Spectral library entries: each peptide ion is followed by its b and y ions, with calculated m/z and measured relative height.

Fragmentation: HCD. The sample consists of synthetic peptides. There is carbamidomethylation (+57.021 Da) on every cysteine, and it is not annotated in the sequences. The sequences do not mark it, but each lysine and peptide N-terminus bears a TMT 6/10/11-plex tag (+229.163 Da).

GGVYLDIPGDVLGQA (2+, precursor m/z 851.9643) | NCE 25
    218.114 : 70 <y2>
    275.135 : 90 <y3>
    388.219 : 70 <y4>
    606.345 : 50 <b4>
    719.429 : 40 <b5>
    756.389 : 390 <y8>
    834.456 : 250 <b6>
    947.540 : 1000 <b7>
    1216.641 : 80 <b10>
    1315.710 : 180 <b11>
    1428.794 : 120 <b12>
    1485.815 : 80 <b13>

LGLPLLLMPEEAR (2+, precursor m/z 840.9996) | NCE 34
    175.119 : 290 <y1>
    246.156 : 330 <y2>
    343.254 : 440 <b1>
    375.199 : 140 <y3>
    400.276 : 540 <b2>
    513.360 : 1000 <b3>
    601.294 : 190 <y5>
    610.413 : 50 <b4>
    723.497 : 200 <b5>
    732.334 : 160 <y6>
    836.581 : 230 <b6>
    845.419 : 160 <y7>
    949.665 : 240 <b7>
    958.503 : 90 <y8>
    1071.587 : 40 <y9>
    1080.705 : 190 <b8>
    1168.639 : 930 <y10>
    1281.724 : 100 <y11>
    1338.745 : 290 <y12>
    1435.843 : 40 <b11>

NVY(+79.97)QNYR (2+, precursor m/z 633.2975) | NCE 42
    175.119 : 1000 <y1>
    338.182 : 340 <y2>
    344.213 : 740 <b1>
    443.282 : 910 <b2>
    452.225 : 140 <y3>
    580.284 : 70 <y4>
    686.311 : 370 <b3>
    814.370 : 190 <b4>
    823.313 : 70 <y5>
    922.382 : 80 <y6>
    928.413 : 150 <b5>

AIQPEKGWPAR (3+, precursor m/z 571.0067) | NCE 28
    175.119 : 890 <y1>
    301.207 : 270 <b1>
    343.209 : 160 <y3>
    414.291 : 260 <b2>
    472.287 : 550 <y6(2+)>
    542.350 : 410 <b3>
    563.355 : 330 <b6(2+)>
    585.335 : 580 <y8(2+)>
    591.866 : 540 <b7(2+)>
    649.364 : 310 <y9(2+)>
    684.906 : 1000 <b8(2+)>
    705.906 : 330 <y10(2+)>
    733.432 : 110 <b9(2+)>
    768.445 : 320 <b5>
    768.951 : 990 <b10(2+)>

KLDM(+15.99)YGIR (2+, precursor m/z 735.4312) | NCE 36
    175.119 : 516 <y1>
    288.203 : 41 <y2>
    345.224 : 82 <y3>
    481.791 : 21 <b4(2+)>
    508.288 : 113 <y4>
    563.323 : 21 <b5(2+)>
    587.428 : 196 <b1>
    591.833 : 62 <b6(2+)>
    648.375 : 52 <b7(2+)>
    655.323 : 237 <y5>
    700.512 : 72 <b2>
    815.539 : 1000 <b3>
    883.434 : 31 <y7>
    962.575 : 21 <b4>
    1125.638 : 21 <b5>
    1182.659 : 31 <b6>